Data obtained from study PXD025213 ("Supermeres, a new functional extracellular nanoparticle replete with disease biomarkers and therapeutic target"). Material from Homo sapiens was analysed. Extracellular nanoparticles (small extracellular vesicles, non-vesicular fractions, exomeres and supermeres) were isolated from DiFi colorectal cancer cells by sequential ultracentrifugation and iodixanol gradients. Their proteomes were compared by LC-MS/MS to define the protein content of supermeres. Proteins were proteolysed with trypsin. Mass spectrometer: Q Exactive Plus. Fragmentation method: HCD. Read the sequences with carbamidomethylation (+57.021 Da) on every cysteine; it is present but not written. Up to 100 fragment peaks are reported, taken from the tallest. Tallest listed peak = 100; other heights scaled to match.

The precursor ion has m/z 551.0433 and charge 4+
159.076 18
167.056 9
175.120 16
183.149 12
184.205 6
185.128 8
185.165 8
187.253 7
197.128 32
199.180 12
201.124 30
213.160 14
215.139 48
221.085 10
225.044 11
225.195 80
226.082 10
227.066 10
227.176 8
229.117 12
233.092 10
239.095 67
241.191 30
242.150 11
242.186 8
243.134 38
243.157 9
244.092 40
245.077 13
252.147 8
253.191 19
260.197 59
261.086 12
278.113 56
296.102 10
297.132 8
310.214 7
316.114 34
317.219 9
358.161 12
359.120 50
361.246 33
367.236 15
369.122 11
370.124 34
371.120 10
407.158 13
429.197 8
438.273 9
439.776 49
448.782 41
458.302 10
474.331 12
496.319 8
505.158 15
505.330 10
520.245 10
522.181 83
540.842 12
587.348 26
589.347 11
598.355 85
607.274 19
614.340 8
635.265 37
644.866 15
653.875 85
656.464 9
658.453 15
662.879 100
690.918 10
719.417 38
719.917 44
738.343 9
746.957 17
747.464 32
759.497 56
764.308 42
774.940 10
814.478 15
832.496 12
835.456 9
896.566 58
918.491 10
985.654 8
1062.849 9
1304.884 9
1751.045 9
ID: YNEDLELEDAIHTAILTLK (confidence 99%)
Modified residues: none
Calculated monoisotopic mass: 2200.1263 Da
Share of listed intensity explained: 67%
Backbone bonds with an ion: 15 of 18
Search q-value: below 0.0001
From protein: Proteasome subunit alpha type-2 (PSMA2, P25787)
Protein's organism: Homo sapiens
Explained peaks: 185.13 -> AI internal, 197.13 -> LT-H2O internal, 199.18 -> IL-CO internal, 201.12 -> DL-CO internal, 215.14 -> LT internal, 226.08 -> NE-H2O internal, 227.07 -> ED-H2O internal, 227.18 -> IL internal, 229.12 -> DL internal, 242.19 -> y2-H2O, 243.13 -> LE internal, 244.09 -> NE internal, 245.08 -> ED internal, 260.20 -> y2, 261.09 -> b2-NH3, 278.11 -> b2, 316.11 -> EDA internal, 358.16 -> EDL internal, 359.12 -> NED internal, 361.25 -> y3, 407.16 -> b3, 429.20 -> LEDA internal, 439.78 -> y8-H2O^2+, 448.78 -> y8^2+, 474.33 -> y4, 496.32 -> y9-H2O^2+, 505.16 -> b4-NH3, 505.33 -> y9^2+, 522.18 -> b4, 540.84 -> y10^2+, 589.35 -> y11-H2O^2+, 598.36 -> y11^2+, 607.27 -> a5, 635.27 -> b5, 653.88 -> y12-H2O^2+, 658.45 -> y6, 662.88 -> y12^2+, 719.42 -> y13^2+, 719.92 -> y13^2+ M+1, 759.50 -> y7, 764.31 -> b6, 774.94 -> y14-H2O^2+, 896.57 -> y8